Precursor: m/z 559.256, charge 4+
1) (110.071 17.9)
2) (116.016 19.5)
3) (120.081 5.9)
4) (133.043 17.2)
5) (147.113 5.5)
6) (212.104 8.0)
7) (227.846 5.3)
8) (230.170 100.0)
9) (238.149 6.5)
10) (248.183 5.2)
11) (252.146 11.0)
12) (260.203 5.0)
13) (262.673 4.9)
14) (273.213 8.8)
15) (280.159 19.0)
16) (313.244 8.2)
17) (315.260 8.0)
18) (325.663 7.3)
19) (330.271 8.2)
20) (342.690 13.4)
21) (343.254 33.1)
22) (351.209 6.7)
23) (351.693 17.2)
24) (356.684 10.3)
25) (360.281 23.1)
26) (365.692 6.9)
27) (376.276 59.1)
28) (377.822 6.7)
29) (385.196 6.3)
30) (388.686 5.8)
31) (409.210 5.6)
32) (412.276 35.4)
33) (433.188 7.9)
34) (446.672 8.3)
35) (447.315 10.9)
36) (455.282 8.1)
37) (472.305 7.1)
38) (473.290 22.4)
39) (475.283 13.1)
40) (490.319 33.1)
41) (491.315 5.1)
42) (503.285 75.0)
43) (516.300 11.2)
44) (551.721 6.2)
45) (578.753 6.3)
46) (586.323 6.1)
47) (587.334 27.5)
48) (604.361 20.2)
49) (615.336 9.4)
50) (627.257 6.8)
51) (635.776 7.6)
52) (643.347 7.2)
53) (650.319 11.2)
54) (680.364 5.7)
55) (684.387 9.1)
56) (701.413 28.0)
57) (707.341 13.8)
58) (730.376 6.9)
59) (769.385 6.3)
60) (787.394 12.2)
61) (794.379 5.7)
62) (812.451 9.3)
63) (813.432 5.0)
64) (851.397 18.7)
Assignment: (+229.16)-LC(+57.02)M(+15.99)GSGLNLC(+57.02)EPNNK(+229.16) and an iron(III) ion in place of three protons (+52.911 Da), position not fixed by the fragments
Match confidence: 90%
Source protein: Serotransferrin (TF, P02787)
Location: 516-530
Fragment assignments:
* 376.276 = y1 +K(+229.16)
* 490.319 = y2 +N
* 604.361 = y3 +N
* 701.413 = y4 +P
* 351.209 = y4++
* 343.254 = b1 +(+229.16)-L
* 503.285 = b2 +C(+57.02)
* 650.319 = b3 +M(+15.99)
* 707.341 = b4 +G
* 794.379 = b5 +S
* 851.397 = b6 +G
* 472.305 = y2-H2O
* 473.290 = y2-NH3
* 587.334 = y3-NH3
* 684.387 = y4-NH3
* 433.188 = y5-H2O++
* 627.257 = y8-NH3++
* 586.323 = b3-CH4SO
* 643.347 = b4-CH4SO
* 730.376 = b5-CH4SO
* 787.394 = b6-CH4SO
* 315.260 = a1
* 212.104 = internal PN
* 133.043 = Imm-C(cam)
* 230.170 = cleaved tag

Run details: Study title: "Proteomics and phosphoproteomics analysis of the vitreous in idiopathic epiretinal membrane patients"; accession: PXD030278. Species: Homo sapiens. The sample: material: vitreous humor. Protease for the digest: trypsin. Run on Orbitrap Exploris 480, fragmented with HCD.